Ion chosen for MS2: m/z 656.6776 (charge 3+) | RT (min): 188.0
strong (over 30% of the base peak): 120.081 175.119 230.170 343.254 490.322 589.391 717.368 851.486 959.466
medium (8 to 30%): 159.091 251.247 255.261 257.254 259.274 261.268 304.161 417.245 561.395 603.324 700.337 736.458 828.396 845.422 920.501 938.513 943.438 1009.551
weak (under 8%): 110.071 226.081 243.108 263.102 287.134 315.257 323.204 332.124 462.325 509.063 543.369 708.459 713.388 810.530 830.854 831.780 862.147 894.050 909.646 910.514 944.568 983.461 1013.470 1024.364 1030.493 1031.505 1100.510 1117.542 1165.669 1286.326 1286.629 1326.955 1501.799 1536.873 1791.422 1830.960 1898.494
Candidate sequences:
1) (tmt)-LFVFDSANQNWIER: near certain
Monoisotopic mass: 1967.0104 Da
Explained intensity: 75%
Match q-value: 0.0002
From protein: Ran-binding protein 3 (MGAL_10B011281, A0A8B6GXA0)
Location: 299-312
Protein's organism: Mytilus galloprovincialis
Measured neutral mass: 1967.011 Da
Assignments: immonium F = 120.081; immonium W = 159.091; y1 = 175.119; cleaved tag = 230.170; int(NQ) = 243.108; int(FD) = 263.102; y2-NH3 = 287.134; y2 = 304.161; a1 = 315.257; b1 = 343.254; y3 = 417.245; a2 = 462.325; b2 = 490.322; a3 = 561.395; b3 = 589.391; y4 = 603.324; y5-NH3 = 700.337; a4 = 708.459; y5 = 717.368; b4 = 736.458; y6-NH3 = 828.396; y6 = 845.422; b5 = 851.486; b6-H2O = 920.501; b6 = 938.513; y7 = 959.466; b7 = 1009.551; y8-NH3 = 1013.470; y9-NH3 = 1100.510; y9 = 1117.542

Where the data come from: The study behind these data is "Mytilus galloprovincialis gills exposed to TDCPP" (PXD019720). The sample comes from Mytilus galloprovincialis. Sample conditions: run type: fraction series; material: gills; mixed conditions: control, solvent control (acetone) and TDCPP 10 µg/L at 7 and 28 days; extract: high pH reversed-phase peptide fraction; fraction: fraction 7. Enzyme used for proteolysis: trypsin. These spectra were measured on LTQ Orbitrap Elite.